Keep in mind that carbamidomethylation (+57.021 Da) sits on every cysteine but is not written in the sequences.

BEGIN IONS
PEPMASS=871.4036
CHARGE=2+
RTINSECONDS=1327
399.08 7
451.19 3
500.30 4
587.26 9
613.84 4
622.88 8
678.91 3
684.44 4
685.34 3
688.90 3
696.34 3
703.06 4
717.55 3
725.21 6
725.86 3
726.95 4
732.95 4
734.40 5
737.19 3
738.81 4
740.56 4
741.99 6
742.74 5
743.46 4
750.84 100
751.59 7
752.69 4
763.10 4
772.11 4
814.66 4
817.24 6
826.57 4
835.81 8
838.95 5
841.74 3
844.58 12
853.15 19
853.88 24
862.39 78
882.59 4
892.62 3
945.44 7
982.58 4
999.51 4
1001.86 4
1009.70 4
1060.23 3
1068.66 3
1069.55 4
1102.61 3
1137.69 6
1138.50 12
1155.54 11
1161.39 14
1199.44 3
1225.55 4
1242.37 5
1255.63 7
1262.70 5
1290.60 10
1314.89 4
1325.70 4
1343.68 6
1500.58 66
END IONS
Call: QIPLETDKTESTCGY
ID confidence: confident
Monoisotopic mass: 1740.7876 Da
Share of listed intensity explained: 57%
Protein match: Molybdopterin-dependent oxidoreductase (FXB42_01835, A0A5D0WW32)
Position in protein: 685-699
Neutral mass: 1740.793 Da
Specificity: one end was not made by the enzyme
Peaks accounted for:
m/z 399.08: y3
m/z 587.26: y5
m/z 750.84: y13(2+)
m/z 817.24: y7
m/z 862.39: precursor-18(2+)
m/z 945.44: y8
m/z 1138.50: b10-17
m/z 1155.54: b10
m/z 1161.39: y10
m/z 1225.55: b11-17
m/z 1290.60: y11
m/z 1325.70: b12-18
m/z 1343.68: b12
m/z 1500.58: y13

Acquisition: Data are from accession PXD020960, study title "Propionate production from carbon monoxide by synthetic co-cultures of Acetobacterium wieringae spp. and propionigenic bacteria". Species in the dataset: Acetobacterium wieringae and Anaerotignum neopropionicum DSM 3847. Proteins were cut into peptides with trypsin. Data were collected with CID fragmentation on LTQ Orbitrap. Low-resolution MS/MS; allow 0.5 m/z on fragment masses.